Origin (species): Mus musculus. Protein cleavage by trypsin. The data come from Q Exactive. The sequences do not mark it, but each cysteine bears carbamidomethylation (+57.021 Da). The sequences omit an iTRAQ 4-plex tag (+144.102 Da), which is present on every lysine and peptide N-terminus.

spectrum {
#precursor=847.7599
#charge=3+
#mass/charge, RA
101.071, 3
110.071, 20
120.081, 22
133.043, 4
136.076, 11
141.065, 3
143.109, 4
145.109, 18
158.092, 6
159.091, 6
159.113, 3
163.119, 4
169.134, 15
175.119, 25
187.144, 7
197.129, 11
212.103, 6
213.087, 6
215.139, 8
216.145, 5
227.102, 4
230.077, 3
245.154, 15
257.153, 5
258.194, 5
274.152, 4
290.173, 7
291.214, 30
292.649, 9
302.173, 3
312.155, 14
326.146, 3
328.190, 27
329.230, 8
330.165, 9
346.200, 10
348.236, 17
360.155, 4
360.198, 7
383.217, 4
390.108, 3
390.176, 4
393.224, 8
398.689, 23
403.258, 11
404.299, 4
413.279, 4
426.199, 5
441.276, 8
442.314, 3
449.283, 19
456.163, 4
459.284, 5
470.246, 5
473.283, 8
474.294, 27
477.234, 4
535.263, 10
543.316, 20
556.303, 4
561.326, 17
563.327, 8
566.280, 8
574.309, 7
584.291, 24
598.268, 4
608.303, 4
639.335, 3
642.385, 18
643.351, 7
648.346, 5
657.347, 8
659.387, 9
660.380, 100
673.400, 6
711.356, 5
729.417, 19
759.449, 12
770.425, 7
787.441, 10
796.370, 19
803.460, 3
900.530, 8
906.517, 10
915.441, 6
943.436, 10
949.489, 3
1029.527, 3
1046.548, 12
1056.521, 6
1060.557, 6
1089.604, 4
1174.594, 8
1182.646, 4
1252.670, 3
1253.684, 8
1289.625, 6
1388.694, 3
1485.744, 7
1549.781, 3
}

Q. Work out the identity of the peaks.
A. 175.119 -> y1 +R; 360.198 -> y3 +GQ; 473.283 -> y4 +L; 659.387 -> y6 +SV; 787.441 -> y7 +Q; 900.530 -> y8 +L; 1060.557 -> y9 +C; 1174.594 -> y10 +N; 1289.625 -> y11 +D; 1388.694 -> y12 +V; 1485.744 -> y13 +P; 383.217 -> b2 +TH; 470.246 -> b3 +S; 584.291 -> b4 +N; 292.649 -> b4++; 796.370 -> b6 +PD; 398.689 -> b6++; 943.436 -> b7 +F; 1056.521 -> b8 +L; 158.092 -> y1-NH3; 566.280 -> b4-H2O; 390.176 -> b6-NH3++; 915.441 -> a7; 312.155 -> internal PVD; 360.155 -> internal PDF; 390.108 -> internal DNC; 426.199 -> internal PVDN; 101.071 -> immonium Q; 110.071 -> immonium H; 120.081 -> immonium F; 133.043 -> immonium C(cam); 145.109 -> intact tag

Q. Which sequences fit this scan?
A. THSNPDFLPVDNCLQSVLGQR - 99%

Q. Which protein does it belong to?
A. Striatin-interacting protein 1 (Strip1, Q8C079), residues 786 to 806.

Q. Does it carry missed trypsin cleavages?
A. It has none.